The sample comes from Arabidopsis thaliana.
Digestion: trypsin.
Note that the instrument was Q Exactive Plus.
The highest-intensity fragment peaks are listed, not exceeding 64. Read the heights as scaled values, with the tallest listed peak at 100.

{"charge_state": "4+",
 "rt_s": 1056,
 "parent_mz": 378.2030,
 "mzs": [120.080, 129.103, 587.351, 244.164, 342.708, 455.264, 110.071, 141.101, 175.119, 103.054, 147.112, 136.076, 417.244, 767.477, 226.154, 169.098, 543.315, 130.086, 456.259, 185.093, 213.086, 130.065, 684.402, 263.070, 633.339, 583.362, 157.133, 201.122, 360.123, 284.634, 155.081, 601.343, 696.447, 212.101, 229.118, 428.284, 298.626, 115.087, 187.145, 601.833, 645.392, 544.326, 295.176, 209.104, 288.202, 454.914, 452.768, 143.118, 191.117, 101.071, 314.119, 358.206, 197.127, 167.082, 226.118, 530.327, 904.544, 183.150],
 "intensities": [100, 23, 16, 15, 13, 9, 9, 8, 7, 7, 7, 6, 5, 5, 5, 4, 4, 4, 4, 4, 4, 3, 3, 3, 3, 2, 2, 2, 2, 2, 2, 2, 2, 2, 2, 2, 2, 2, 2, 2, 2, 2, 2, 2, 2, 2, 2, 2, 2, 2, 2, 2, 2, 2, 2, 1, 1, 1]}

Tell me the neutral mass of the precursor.
The expression (m/z − 1.00728) × 4 evaluates to 1508.783 Da.

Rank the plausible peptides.
* FPDM(+15.99)VHALKPNPK, probability 0.99

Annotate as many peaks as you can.
110.071 = imm. H, 120.080 = imm. F, 129.103 = y1-H2O, 130.086 = y1-NH3, 147.112 = y1, 185.093 = internal-PD-CO, 209.104 = internal-HA, 212.101 = internal-PN, 213.086 = internal-PD, 226.154 = y2-H2O, 244.164 = y2, 263.070 = internal-DM(+15.99), 358.206 = y3, 360.123 = internal-PDM(+15.99), 452.768 = y8++, 454.914 = y12+++, 455.264 = y4, 583.362 = y5, 601.343 = y11-CH4SO++, 633.339 = y11++, 696.447 = y6, 767.477 = y7, 904.544 = y8

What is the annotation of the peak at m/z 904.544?
The ion y8 accounts for m/z 904.544: the last 8 residues (HALKPNPK), charge 1+.